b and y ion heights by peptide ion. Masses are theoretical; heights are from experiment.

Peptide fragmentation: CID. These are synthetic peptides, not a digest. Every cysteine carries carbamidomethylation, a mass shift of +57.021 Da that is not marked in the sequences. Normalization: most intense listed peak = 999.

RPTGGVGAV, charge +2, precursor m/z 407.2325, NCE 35
118.0863, 40 <y1>
189.1234, 40 <y2>
246.1448, 60 <y3>
254.1611, 70 <b2>
313.1745, 60 <b7^2>
345.2133, 10 <y4>
348.6930, 999 <b8^2>
355.2088, 10 <b3>
469.2518, 20 <b5>
560.3038, 50 <y7>
568.3202, 190 <b6>
625.3416, 140 <b7>
696.3787, 589 <b8>

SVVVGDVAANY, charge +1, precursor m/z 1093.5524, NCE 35
367.1612, 50 <y3>
385.2445, 20 <b4>
438.1983, 30 <y4>
442.2660, 30 <b5>
537.2667, 50 <y5>
557.2930, 80 <b6>
652.2937, 40 <y6>
656.3614, 190 <b7>
709.3151, 569 <y7>
727.3985, 260 <b8>
798.4356, 410 <b9>
808.3835, 210 <y8>
907.4520, 170 <y9>
912.4785, 999 <b10>

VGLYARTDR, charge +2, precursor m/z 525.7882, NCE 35
157.0972, 10 <b2>
175.1190, 320 <y1>
270.1812, 40 <b3>
290.1459, 20 <y2>
309.6695, 10 <y5^2>
391.1936, 140 <y3>
433.2445, 20 <b4>
438.7323, 60 <b8^2>
447.7432, 110 <y7^2>
476.2540, 160 <y8^2>
504.2816, 320 <b5>
618.3318, 30 <y5>
660.3828, 50 <b6>
761.4304, 20 <b7>
781.3951, 10 <y6>
876.4574, 999 <b8>
894.4792, 110 <y7>

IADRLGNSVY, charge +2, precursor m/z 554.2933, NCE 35
182.0812, 216 <y1>
185.1284, 45 <b2>
281.1496, 79 <y2>
285.1739, 11 <b5^2>
300.1554, 45 <b3>
313.6847, 23 <b6^2>
368.1816, 34 <y3>
370.7061, 102 <b7^2>
404.7192, 170 <y7^2>
414.2221, 295 <b8^2>
456.2565, 216 <b4>
462.2327, 204 <y8^2>
463.7563, 999 <b9^2>
482.2245, 23 <y4>
497.7513, 23 <y9^2>
539.2460, 34 <y5>
569.3406, 91 <b5>
626.3621, 68 <b6>
652.3301, 45 <y6>
740.4050, 182 <b7>
808.4312, 57 <y7>
827.4370, 307 <b8>
923.4581, 193 <y8>
926.5054, 874 <b9>
994.4952, 34 <y9>

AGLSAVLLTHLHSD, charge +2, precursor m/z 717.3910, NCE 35
221.0768, 20 <y2>
242.1499, 20 <b3>
329.1819, 60 <b4>
358.1357, 210 <y3>
400.2191, 140 <b5>
468.2509, 50 <y8^2>
471.2198, 250 <y4>
482.2847, 70 <b10^2>
499.2875, 230 <b6>
517.7851, 30 <y9^2>
553.3036, 70 <y10^2>
596.8196, 270 <y11^2>
607.3562, 999 <b12^2>
608.2787, 509 <y5>
612.3715, 290 <b7>
650.8723, 669 <b13^2>
653.3617, 130 <y12^2>
681.8724, 70 <y13^2>
709.3264, 739 <y6>
725.4556, 70 <b8>
822.4105, 679 <y7>
826.5033, 110 <b9>
935.4945, 959 <y8>
963.5622, 180 <b10>
1034.5629, 420 <y9>
1076.6462, 599 <b11>
1105.6000, 130 <y10>
1192.6321, 60 <y11>
1213.7052, 60 <b12>

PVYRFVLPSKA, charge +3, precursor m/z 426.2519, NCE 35
197.1284, 120 <b2>
201.6210, 80 <y4^2>
218.1499, 40 <y2>
258.1630, 20 <y5^2>
258.6501, 40 <b4^2>
305.1819, 30 <y3>
332.1843, 100 <b5^2>
360.1918, 40 <b3>
381.2314, 360 <y7^2>
402.2347, 999 <y4>
438.2605, 240 <b7^2>
459.2820, 20 <y8^2>
486.7869, 90 <b8^2>
515.3188, 170 <y5>
516.2929, 120 <b4>
530.3029, 230 <b9^2>
540.8137, 959 <y9^2>
590.3478, 569 <y10^2>
594.3504, 100 <b10^2>
614.3872, 20 <y6>
663.3613, 40 <b5>
761.4556, 40 <y7>
762.4297, 230 <b6>
875.5138, 150 <b7>

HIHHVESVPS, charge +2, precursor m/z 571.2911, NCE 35
203.1026, 559 <y2>
251.1503, 20 <b2>
302.1711, 10 <y3>
377.1932, 40 <b6^2>
377.6901, 20 <y7^2>
420.7092, 30 <b7^2>
470.2434, 240 <b8^2>
518.2457, 170 <y5>
525.2681, 30 <b4>
624.3365, 40 <b5>
753.3791, 40 <b6>
754.3730, 30 <y7>
840.4111, 20 <b7>
891.4319, 30 <y8>
939.4796, 999 <b8>

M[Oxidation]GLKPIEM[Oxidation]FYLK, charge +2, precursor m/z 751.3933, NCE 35
318.1482, 266 <b3>
540.2668, 133 <b9^2>
592.8228, 67 <y9^2>
621.7985, 67 <b10^2>
678.3405, 133 <b11^2>
717.3640, 133 <y5>
785.4226, 67 <b7>
1056.5435, 999 <y8>
1079.5264, 67 <b9>
1184.6384, 133 <y9>
1242.5897, 133 <b10>
1355.6738, 133 <b11>

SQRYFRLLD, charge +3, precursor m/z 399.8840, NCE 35
134.0448, 120 <y1>
186.6031, 10 <b3^2>
216.0979, 30 <b2>
247.1288, 30 <y2>
268.1348, 20 <b4^2>
332.1949, 20 <y5^2>
341.6690, 50 <b5^2>
360.2129, 20 <y3>
372.1990, 40 <b3>
419.7196, 80 <b6^2>
476.2616, 230 <b7^2>
491.7771, 340 <y7^2>
516.3140, 80 <y4>
532.8036, 999 <b8^2>
535.2623, 10 <b4>
555.8063, 70 <y8^2>
663.3824, 40 <y5>

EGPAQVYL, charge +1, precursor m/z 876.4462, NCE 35
355.1612, 42 <b4>
483.2198, 255 <b5>
522.2922, 64 <y4>
582.2882, 999 <b6>
690.3821, 319 <y6>
745.3515, 978 <b7>
747.4036, 21 <y7>

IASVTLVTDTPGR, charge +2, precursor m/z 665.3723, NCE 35
272.1605, 10 <b3>
329.1932, 20 <y3>
373.1956, 90 <y7^2>
472.2766, 90 <b5>
529.7957, 310 <y10^2>
573.3117, 100 <y11^2>
585.3607, 310 <b6>
608.8303, 60 <y12^2>
646.3155, 30 <y6>
745.3839, 999 <y7>
858.4680, 10 <y8>
1058.5841, 50 <y10>
1145.6161, 110 <y11>

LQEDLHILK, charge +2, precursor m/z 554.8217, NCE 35
242.1499, 250 <b2>
260.1969, 70 <y2>
371.1925, 50 <b3>
373.2809, 90 <y3>
425.2269, 20 <b7^2>
481.7689, 10 <b8^2>
486.2195, 40 <b4>
498.2797, 190 <y8^2>
510.3398, 110 <y4>
599.3035, 30 <b5>
623.4239, 100 <y5>
736.3624, 70 <b6>
738.4509, 170 <y6>
849.4465, 200 <b7>
867.4935, 999 <y7>
962.5306, 160 <b8>
995.5520, 20 <y8>

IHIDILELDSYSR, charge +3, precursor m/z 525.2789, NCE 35
262.1510, 125 <y2>
314.1403, 21 <y5^2>
353.2183, 125 <b6^2>
370.6823, 270 <y6^2>
417.7396, 479 <b7^2>
425.2143, 250 <y3>
435.2036, 104 <y7^2>
474.2816, 999 <b8^2>
479.2613, 21 <b4>
491.7456, 42 <y8^2>
512.2463, 375 <y4>
531.7951, 42 <b9^2>
575.3112, 479 <b10^2>
592.3453, 187 <b5>
627.2733, 728 <y5>
656.8428, 166 <b11^2>
700.3588, 83 <b12^2>
705.4294, 270 <b6>
740.3574, 187 <y6>
834.4720, 770 <b7>
869.4000, 83 <y7>
947.5560, 42 <b8>